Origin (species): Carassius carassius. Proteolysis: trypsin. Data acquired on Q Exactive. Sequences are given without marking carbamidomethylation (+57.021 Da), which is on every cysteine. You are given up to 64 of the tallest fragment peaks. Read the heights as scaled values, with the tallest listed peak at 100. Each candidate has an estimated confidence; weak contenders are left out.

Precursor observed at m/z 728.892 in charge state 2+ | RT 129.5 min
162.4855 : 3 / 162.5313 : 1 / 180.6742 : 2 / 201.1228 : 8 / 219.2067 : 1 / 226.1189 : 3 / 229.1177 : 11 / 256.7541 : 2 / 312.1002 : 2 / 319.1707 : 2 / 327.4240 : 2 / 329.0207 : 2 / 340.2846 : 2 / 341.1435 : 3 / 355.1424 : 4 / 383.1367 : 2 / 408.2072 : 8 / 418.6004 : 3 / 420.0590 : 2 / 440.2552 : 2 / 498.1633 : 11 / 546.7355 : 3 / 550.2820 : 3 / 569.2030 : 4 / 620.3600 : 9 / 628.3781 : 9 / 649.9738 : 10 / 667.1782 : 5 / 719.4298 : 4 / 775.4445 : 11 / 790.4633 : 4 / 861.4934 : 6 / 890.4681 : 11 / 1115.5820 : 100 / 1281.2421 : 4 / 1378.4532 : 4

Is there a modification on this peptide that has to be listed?
Modifications to report: none.

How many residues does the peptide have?
Residue count: 13.

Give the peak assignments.
201.1228 a2
226.1189 int(PQ)
229.1177 b2
319.1707 y3
341.1435 int(PQD)
550.2820 b5-NH3
628.3781 y6
775.4445 y7
890.4681 y8
1115.5820 y10

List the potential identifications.
DILPQDFPVIGSR [99%]

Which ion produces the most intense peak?
Identity of m/z 1115.5820: y10 - the last 10 residues (PQDFPVIGSR), charge 1+.

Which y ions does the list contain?
y3, y6, y7, y8 and y10.